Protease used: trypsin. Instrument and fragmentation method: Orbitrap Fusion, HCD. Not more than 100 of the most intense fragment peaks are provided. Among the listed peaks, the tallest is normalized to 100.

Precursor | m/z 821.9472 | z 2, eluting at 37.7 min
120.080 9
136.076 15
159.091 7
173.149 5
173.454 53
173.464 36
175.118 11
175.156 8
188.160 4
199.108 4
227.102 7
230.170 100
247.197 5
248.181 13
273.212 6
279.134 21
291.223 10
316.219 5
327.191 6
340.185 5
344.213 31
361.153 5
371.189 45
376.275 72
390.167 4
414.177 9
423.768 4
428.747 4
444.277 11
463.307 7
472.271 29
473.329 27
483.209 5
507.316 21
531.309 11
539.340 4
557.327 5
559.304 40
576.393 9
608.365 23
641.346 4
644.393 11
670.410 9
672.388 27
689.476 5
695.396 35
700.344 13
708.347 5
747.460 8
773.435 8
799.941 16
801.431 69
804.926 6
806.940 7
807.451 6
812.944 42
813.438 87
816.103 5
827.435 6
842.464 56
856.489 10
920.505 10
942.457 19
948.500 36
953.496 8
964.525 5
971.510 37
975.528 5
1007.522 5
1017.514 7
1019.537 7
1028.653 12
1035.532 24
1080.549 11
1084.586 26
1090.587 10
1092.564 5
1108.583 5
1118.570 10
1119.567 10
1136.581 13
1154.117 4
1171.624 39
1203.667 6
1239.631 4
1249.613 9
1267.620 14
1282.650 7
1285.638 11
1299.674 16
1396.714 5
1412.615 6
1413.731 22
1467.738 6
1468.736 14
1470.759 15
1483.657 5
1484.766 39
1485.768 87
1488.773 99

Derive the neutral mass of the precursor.
Applying (m/z − 1.00728) × 2 yields 1641.880 Da.

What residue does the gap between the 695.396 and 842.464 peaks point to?
The interval measures 147.068 and matches phenylalanine (F), residue mass 147.068.

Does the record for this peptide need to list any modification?
Yes. Present: a TMT 6/10/11-plex tag on the N-terminus and a TMT 6/10/11-plex tag on K10.

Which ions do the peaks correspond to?
ion	m/z
F immonium	120.08
intact tag	230.17
a1	316.22
b1	344.21
y1	376.28
a2	444.28
b2	472.27
y2	507.32
a3	531.31
b3	559.30
y3	608.37
y9-H2O(2+)	641.35
a4	644.39
b4	672.39
y4	695.40
a5	773.44
b5	801.43
p-H2O(2+)	812.94
p-NH3(2+)	813.44
y5	842.46
a6	920.51
b6	948.50
y6-H2O	953.50
y6	971.51
b7-H2O	1017.51
b7	1035.53
y7	1084.59
a8	1108.58
b8-H2O	1118.57
b8-H2O isotope	1119.57
b8	1136.58
y8	1171.62
a9	1239.63
b9-H2O	1249.61
b9	1267.62
y9-NH3	1282.65
y9	1299.67

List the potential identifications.
- (+229.16)-NQSLEFSTMK(+229.16) - 99%

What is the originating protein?
A-kinase anchor protein 4 (AKAP4, Q5JQC9), residues 462 to 471.